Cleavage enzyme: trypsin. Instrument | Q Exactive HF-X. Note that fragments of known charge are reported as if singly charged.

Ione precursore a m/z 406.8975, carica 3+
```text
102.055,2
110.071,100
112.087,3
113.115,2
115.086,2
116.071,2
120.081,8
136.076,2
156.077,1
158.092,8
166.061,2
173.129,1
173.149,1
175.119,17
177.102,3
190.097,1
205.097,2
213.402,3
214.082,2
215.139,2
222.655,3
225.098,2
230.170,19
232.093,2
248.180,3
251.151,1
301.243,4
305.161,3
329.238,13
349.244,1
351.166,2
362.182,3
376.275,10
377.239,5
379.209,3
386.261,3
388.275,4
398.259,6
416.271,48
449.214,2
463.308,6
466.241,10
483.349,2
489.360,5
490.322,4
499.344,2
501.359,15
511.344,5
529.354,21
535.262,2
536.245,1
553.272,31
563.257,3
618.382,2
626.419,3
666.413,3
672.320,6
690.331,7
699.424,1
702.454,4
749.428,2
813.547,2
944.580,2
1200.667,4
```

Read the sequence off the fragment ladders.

At charge 3+, a precursor m/z of 406.8975 gives a neutral mass of 1217.671 Da.

We read the y series from the C-terminus, starting from water plus a proton (19.018):
y1 175.119: +156.101 = R
y3 379.209: +204.090 = maybe F + G; order not shown
y4 466.241: +87.032 = S
y5 553.272: +87.031 = S
y6 690.331: +137.059 = H
The whole peptide (MH+) lies 528.35 above the last y ion, matching a gap, left open

The b-ion series, read from the N-terminus, with a start of 1.007 (one proton):
b1 329.238: +328.231 = V with the terminal +229.16
b2 416.271: +87.033 = S
b3 529.354: +113.083 = L/I
b4 666.413: +137.059 = H

That gives [TMT6plex]-VSLHSS[gap 204.090]R; these steps do not settle the rest. I and L are not distinguished.

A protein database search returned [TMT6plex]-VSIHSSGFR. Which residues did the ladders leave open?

204.090 Da is GF, whose residues add up to 204.090.
Peptide mass: 1217.672 Da (calculated).

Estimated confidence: almost certain, 99%
Explained peaks:
110.071 → H immonium
112.087 → R-NH3 immonium
120.081 → F immonium
158.092 → y1-NH3
175.119 → y1
177.102 → int. GF-CO
205.097 → int. GF
214.082 → int. SSG-H2O
225.098 → int. HS
230.170 → intact tag
232.093 → int. SSG
251.151 → int. IH
301.243 → a1
305.161 → y2-NH3
329.238 → b1
362.182 → y3-NH3
379.209 → y3
388.275 → a2
398.259 → b2-H2O
416.271 → b2
449.214 → y4-NH3
466.241 → y4
501.359 → a3
511.344 → b3-H2O
529.354 → b3
535.262 → y5-H2O
536.245 → y5-NH3
553.272 → y5
666.413 → b4
672.320 → y6-H2O
690.331 → y6